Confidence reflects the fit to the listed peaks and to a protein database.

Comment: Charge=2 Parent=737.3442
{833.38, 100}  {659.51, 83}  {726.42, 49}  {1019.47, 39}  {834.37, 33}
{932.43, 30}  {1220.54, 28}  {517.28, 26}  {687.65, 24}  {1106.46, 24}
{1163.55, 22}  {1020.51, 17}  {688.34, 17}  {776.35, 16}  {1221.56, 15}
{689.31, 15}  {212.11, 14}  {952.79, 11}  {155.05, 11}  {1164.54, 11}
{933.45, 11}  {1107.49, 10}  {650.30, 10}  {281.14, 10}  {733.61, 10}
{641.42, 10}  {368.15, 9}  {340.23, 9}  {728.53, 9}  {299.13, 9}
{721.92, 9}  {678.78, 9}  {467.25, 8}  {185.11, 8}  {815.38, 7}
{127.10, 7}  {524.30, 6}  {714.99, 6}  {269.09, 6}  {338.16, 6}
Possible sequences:
  VGPGGSSVGSGDASSSR[Label:13C(6)15N(4)]	0.99
Elemental formula: C50[13C]6H94N16[15N]4O26
Explained intensity: 74%
Bonds covered: 11 of 16
Precursor neutral mass: 1472.674 Da
Fragment annotation: 185.11: y1 | 517.28: y5 | 689.31: y7 | 776.35: y8 | 833.38: y9 | 932.43: y10 | 1019.47: y11 | 1106.46: y12 | 1163.55: y13 | 1220.54: y14 | 659.51: y15²⁺ | 368.15: b5 | 641.42: b8 | 815.38: y9-H2O | 650.30: y15-H2O²⁺ | 678.78: y16-H2O²⁺ | 524.30: b7-H2O | 340.23: a5 | 728.53: p-H2O²⁺ | 834.37: y9 13C | 933.45: y10 13C | 1020.51: y11 13C | 1107.49: y12 13C | 1164.54: y13 13C | 1221.56: y14 13C

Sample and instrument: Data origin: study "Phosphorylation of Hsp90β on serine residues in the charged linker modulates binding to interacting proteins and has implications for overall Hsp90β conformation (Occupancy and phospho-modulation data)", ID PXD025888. The sample analysed here came from Homo sapiens. The peptides were measured on Orbitrap Fusion. Fragment masses are of low resolution, good to about 0.5 m/z.